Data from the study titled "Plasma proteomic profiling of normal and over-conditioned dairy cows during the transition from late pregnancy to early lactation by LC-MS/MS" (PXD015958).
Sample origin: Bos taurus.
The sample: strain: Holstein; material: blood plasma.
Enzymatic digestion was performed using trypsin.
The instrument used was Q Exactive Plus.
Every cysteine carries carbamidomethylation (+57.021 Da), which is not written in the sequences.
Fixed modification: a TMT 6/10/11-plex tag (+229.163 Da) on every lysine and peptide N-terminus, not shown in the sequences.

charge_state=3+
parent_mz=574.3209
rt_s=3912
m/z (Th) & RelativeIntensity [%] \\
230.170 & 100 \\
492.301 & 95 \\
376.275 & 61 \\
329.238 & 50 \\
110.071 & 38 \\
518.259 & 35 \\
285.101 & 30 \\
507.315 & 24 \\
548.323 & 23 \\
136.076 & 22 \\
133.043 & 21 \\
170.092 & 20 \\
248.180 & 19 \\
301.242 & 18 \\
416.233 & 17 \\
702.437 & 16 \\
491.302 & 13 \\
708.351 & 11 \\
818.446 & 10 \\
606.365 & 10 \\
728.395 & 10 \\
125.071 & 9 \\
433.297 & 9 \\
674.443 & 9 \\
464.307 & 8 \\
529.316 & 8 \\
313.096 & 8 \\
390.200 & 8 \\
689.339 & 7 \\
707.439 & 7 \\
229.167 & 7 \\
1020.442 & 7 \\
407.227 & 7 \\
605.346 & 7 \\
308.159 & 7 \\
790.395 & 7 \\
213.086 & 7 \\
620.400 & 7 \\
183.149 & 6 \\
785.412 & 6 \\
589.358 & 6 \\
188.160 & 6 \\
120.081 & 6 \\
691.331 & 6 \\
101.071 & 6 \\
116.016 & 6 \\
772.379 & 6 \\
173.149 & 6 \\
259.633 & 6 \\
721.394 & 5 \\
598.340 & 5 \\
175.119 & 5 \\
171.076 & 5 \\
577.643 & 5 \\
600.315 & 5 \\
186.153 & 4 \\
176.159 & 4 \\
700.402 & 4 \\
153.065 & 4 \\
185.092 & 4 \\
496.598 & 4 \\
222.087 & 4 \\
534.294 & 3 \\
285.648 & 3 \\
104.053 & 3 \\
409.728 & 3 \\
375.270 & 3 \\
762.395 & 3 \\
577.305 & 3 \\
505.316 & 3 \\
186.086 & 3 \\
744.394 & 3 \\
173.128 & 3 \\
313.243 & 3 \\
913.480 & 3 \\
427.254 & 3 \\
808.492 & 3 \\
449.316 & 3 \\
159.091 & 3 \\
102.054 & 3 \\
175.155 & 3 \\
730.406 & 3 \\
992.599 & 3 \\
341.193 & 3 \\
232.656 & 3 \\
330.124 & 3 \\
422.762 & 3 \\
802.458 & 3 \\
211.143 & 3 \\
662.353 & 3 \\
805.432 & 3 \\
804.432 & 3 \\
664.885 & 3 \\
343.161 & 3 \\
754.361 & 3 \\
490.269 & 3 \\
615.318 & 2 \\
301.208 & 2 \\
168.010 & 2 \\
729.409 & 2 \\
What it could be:
- CQPLGQTSLMK, probability 0.99
Modified residues: only the fixed ones; Calculated mass: 1719.9417 Da; Mass error: -0.5 ppm; Bonds covered: 8 of 10; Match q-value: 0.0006; Specificity: one end was not made by the enzyme; Order not fixed by the main ion series: P3-L4, T7-S8
Interpreted peaks: 101.071 imm(Q), 104.053 imm(M), 133.043 imm(C(cam)), 230.170 intact tag, 376.275 y1, 390.200 b1, 507.315 y2, 518.259 b2, 620.400 y3, 700.402 a4, 728.395 b4, 785.412 b5, 913.480 b6